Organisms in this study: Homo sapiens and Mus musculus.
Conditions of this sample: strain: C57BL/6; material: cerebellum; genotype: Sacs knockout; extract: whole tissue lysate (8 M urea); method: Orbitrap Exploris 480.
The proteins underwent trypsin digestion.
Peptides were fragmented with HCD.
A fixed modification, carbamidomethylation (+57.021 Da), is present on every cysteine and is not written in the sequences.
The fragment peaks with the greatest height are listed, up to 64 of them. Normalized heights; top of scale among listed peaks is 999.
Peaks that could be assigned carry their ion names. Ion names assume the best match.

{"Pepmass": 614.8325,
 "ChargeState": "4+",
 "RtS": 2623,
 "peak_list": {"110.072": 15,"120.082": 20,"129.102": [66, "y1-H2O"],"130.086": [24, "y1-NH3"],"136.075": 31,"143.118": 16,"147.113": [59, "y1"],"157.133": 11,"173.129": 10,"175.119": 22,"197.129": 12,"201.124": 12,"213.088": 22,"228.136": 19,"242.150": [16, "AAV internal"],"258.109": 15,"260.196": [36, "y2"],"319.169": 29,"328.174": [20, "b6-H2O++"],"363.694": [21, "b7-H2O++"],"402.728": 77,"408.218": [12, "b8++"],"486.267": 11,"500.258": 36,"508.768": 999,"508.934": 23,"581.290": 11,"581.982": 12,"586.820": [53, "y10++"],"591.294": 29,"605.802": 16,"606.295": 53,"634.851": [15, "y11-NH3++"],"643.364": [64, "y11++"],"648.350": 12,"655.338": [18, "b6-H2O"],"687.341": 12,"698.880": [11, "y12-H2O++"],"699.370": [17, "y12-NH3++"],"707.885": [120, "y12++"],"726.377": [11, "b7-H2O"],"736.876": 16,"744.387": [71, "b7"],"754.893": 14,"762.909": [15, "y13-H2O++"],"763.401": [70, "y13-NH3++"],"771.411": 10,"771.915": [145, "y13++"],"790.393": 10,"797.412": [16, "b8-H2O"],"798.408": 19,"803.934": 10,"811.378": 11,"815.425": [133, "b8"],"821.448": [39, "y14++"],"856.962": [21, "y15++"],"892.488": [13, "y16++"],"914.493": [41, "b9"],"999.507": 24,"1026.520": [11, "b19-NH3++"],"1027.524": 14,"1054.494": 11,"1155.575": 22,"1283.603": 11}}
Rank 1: KLDNTTAAVQELGRENQSLQIK
Match confidence: 90%
Modified residues: none | Precursor mass error: -0.9 ppm | Share of listed intensity explained: 40% | Bonds covered: 9 of 21 | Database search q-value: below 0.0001 | Precursor neutral mass: 2455.301 Da | Residues whose order the peaks leave open: K1-T6, G13-Q20